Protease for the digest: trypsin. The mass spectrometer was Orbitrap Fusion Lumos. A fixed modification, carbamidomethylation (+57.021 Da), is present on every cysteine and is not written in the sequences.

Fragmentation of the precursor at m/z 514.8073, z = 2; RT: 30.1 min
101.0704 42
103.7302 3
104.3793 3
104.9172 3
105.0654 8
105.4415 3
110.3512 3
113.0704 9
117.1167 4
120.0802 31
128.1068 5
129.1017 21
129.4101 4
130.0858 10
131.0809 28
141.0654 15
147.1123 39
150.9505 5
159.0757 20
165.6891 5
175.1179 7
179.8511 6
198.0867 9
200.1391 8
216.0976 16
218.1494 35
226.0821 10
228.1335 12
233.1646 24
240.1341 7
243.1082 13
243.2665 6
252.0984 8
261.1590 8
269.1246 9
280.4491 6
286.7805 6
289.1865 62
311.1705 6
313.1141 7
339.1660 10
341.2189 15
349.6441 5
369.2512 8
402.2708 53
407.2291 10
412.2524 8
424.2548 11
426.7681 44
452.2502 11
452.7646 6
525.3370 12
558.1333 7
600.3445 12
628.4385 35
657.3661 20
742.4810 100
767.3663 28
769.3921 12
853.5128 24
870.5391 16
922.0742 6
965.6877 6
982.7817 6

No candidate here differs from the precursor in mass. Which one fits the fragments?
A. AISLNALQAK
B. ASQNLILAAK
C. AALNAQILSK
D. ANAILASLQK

The answer is ASQNLILAAK, option B. b and y ion matches: 2 for A, 8 for B, 1 for C and 1 for D.

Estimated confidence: confident
Fragment assignments:
101.0704 → immonium Q
129.1017 → y1-H2O
130.0858 → y1-NH3
131.0809 → a2
141.0654 → b2-H2O
147.1123 → y1
159.0757 → b2
198.0867 → SQ-H2O internal
200.1391 → y2-H2O
216.0976 → SQ internal
218.1494 → y2
228.1335 → NL internal
243.1082 → QN internal
269.1246 → b3-H2O
289.1865 → y3
341.2189 → NLI internal
369.2512 → ILAA internal
402.2708 → y4
628.4385 → y6
742.4810 → y7
853.5128 → y8-NH3
870.5391 → y8